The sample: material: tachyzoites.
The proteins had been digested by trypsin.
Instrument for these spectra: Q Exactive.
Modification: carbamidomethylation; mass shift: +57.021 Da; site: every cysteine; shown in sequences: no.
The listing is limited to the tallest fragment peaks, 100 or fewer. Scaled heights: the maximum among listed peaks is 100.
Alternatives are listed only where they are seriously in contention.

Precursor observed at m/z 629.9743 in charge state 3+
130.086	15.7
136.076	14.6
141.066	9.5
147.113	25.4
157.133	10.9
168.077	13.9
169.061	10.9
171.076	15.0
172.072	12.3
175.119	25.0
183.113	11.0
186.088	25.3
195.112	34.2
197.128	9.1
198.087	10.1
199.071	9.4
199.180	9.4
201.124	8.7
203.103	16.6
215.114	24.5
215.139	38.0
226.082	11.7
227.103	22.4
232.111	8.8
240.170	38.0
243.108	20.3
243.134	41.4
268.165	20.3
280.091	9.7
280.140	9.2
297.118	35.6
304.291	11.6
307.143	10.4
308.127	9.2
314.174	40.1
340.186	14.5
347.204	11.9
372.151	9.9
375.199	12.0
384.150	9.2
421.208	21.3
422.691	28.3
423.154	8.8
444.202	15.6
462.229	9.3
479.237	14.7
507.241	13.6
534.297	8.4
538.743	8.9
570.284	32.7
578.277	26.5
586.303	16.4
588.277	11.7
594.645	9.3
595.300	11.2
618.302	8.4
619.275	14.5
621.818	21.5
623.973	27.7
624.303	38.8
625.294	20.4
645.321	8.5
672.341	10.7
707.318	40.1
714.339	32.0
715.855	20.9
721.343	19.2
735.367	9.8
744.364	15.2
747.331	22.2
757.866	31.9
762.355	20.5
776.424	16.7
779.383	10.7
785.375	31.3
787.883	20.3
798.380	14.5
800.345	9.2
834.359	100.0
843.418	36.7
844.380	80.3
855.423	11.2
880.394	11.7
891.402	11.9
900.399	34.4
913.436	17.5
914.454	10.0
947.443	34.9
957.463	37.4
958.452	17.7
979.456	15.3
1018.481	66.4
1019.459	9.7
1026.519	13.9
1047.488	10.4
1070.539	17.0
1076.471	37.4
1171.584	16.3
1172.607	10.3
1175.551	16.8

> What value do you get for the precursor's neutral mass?
Computed: 1886.901 Da. Method: (m/z − 1.00728) × 3.

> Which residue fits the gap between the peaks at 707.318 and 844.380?
A difference of 137.062 is observed; it matches histidine (H), residue mass 137.059.

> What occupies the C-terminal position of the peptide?
Lysine [K].

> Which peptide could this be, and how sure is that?
QGQSGSTATLLHEASGSEK [near certain, 99%]

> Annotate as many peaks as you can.
y1-NH3 (130.086), y1 (147.113), b2-H2O (168.077), b2-NH3 (169.061), b2 (186.088), b3-NH3 (297.118), b4-NH3 (384.150), y8^2 (422.691), y9^2 (479.237), y5 (507.241), y6 (578.277), y11^2 (586.303), y12^2 (621.818), precursor-H2O^3 (623.973), precursor-NH3^3 (624.303), y13^2 (672.341), y7 (707.318), y14^2 (715.855), y15-H2O^2 (735.367), y15^2 (744.364), y16-NH3^2 (779.383), y16^2 (787.883), b17-NH3^2 (798.380), b9-H2O (800.345), y17-NH3^2 (843.418), y8 (844.380), b10-H2O (913.436), y9 (957.463), b11-H2O (1026.519), y10 (1070.539), y11 (1171.584)

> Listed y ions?
y1, y5, y6, y7, y8, y9, y10, y11, y12, y13, y14, y15 and y16.